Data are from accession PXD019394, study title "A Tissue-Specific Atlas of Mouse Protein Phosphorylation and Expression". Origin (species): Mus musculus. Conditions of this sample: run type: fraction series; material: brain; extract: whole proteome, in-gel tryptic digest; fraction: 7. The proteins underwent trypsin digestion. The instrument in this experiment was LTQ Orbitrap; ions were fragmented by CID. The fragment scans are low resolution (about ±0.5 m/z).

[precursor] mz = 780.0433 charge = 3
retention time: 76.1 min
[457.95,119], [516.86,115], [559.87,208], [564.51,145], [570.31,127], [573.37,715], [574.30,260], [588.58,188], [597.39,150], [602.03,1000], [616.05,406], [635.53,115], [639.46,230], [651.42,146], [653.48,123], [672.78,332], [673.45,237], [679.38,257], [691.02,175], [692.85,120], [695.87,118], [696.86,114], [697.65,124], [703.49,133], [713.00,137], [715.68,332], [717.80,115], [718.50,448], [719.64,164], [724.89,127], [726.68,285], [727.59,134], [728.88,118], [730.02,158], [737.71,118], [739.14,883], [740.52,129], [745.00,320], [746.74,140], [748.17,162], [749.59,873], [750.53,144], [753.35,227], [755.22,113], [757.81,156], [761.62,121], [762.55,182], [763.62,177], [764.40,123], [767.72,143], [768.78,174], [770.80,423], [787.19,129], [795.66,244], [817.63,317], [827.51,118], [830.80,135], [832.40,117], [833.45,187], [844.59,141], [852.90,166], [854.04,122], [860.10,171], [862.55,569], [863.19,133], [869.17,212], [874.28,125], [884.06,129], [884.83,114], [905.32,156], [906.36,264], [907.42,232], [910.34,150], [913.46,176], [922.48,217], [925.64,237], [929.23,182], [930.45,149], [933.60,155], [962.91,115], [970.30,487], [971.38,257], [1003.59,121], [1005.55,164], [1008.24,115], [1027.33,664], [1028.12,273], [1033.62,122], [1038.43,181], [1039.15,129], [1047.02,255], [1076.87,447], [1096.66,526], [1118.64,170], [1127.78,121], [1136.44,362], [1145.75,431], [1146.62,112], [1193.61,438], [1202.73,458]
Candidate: AAHVFFTD[+57.0215]SC[+57.0215]PDALFNELVK
Conf.: possible
Runners-up: AAH[+57.0215]VFFTDSC[+57.0215]PDALFNELVK, unlikely
Precursor neutral mass: 2337.108 Da
Ion assignments, assuming the first:
| m/z | ion |
|---|---|
| 739.14 | b13^2 |
| 749.59 | y6 |
| 573.37 | y10^2 |
| 862.55 | y7 |
| 1096.66 | b19^2 |
| 1193.61 | b10 |
| 1145.75 | y10 |
| 1047.02 | b18^2 |
| 795.66 | b14^2 |
| 673.45 | b6 |
| 869.17 | b15^2 |
| 833.45 | y14^2 |
| 933.60 | y8 |
| 597.39 | b10^2 |
| 750.53 | y6 isotope |
| 844.59 | y7-18 |
| 703.49 | b12^2 |
| 653.48 | y11^2 |
| 1033.62 | b9 |
| 1146.62 | y10 isotope |